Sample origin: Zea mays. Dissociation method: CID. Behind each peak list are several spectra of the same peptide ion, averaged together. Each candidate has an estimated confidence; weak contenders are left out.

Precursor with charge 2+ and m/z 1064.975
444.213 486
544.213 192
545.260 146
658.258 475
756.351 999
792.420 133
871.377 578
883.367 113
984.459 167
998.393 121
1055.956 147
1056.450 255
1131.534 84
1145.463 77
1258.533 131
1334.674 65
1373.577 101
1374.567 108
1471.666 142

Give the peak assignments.
444.21	y4
545.26	y5 +T
756.35	y7 +PN
871.38	y8 +D
984.46	y9 +I
1131.53	y10 +F
1471.67	y13 +PQD
544.21	b5
658.26	b6 +N
883.37	b8 +PQ
998.39	b9 +D
1145.46	b10 +F
1258.53	b11 +I
1373.58	b12 +D
1055.96	prec-H2O++
1056.45	prec-NH3++
1374.57	b12 isotope

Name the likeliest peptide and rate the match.
AVEDENPQDFIDPNTPN(deam)GR (99%)

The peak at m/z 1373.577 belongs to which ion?
At m/z 1373.577: b12, corresponding to the first 12 residues (AVEDENPQDFID), charge 1+.

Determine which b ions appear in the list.
b5, b6, b8, b9, b10, b11 and b12.